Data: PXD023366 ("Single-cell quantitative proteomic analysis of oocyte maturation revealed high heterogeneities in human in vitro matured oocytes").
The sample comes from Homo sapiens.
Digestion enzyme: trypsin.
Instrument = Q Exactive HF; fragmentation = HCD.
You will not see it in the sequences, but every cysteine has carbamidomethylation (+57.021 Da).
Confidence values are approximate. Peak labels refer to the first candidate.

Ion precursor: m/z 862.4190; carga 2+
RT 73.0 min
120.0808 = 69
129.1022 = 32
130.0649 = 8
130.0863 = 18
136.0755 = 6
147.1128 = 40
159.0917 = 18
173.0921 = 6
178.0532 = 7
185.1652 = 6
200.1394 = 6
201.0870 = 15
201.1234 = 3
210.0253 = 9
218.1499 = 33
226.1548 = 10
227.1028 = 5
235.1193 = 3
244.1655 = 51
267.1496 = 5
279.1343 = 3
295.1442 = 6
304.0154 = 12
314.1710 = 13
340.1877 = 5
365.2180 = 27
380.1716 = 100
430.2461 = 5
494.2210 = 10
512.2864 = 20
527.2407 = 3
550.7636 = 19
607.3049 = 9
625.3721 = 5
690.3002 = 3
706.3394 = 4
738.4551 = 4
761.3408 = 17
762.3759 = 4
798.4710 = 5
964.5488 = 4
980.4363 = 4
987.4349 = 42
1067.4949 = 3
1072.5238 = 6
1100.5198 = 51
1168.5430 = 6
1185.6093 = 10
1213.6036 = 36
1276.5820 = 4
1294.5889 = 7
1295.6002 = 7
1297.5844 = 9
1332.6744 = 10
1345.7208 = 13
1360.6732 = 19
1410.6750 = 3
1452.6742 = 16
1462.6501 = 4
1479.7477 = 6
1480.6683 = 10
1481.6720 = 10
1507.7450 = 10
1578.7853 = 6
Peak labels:
- y_1 +K, 147.1128
- y_2 +P, 244.1655
- y_3 +W, 430.2461
- y_8, 1067.4949
- y_9 +T, 1168.5430
- y_10 +E, 1297.5844
- y_11 +L, 1410.6750
- y_12++ +L, 762.3759
- b_2 +AE, 201.0870
- b_3 +L, 314.1710
- b_8, 980.4363
- b_11 +NIS, 1294.5889
- b_12 +W, 1480.6683
- y_1-H2O, 129.1022
- y_1-NH3, 130.0863
- y_2-H2O, 226.1548
- b_11-H2O, 1276.5820
- b_12-H2O, 1462.6501
- a_2, 173.0921
- a_12, 1452.6742
- immonium W, 159.0917
- b_11 isotope, 1295.6002
- b_12 isotope, 1481.6720
Hits:
#1 AELLETWDNISWPK with a sodium ion in place of a proton (+21.982 Da) (unlocalised) [high, 90%]
Organism: Homo sapiens